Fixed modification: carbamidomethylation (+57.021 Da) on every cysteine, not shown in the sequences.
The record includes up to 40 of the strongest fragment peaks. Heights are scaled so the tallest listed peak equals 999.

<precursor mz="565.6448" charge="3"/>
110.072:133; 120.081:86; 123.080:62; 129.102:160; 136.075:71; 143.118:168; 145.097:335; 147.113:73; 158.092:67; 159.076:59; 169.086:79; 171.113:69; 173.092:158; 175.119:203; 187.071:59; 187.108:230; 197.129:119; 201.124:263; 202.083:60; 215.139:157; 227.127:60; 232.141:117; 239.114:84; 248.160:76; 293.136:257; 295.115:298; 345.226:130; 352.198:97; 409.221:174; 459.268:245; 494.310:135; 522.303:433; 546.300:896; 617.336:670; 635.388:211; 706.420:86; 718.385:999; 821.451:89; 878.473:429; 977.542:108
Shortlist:
* AVTHLIADGVTASNLGR (prob. 99%)
Matched intensity: 79% | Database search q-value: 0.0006
Fragment assignments: Imm-H 110.072, a2 143.118, internal TA-CO 145.097, y1-NH3 158.092, internal AS 159.076, b2 171.113, internal TA 173.092, y1 175.119, internal AD 187.071, internal VT 201.124, internal SN 202.083, y2 232.141, internal TH 239.114, y3 345.226, internal THL 352.198, b4 409.221, y4 459.268, a5 494.310, b5 522.303, y5 546.300, y6 617.336, b6 635.388, b7 706.420, y7 718.385, b8 821.451, b9 878.473, b10 977.542

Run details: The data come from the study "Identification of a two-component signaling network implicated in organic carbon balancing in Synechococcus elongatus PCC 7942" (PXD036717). In terms of species, the sample is from Synechococcus elongatus PCC 7942 = FACHB-805. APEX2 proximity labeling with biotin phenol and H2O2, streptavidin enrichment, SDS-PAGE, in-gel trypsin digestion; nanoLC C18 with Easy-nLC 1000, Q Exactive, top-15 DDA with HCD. For digestion, trypsin was used. The peptides were measured on Q Exactive. The peak lists were processed by MaxQuant, which moves fragments of known charge to their 1+ m/z.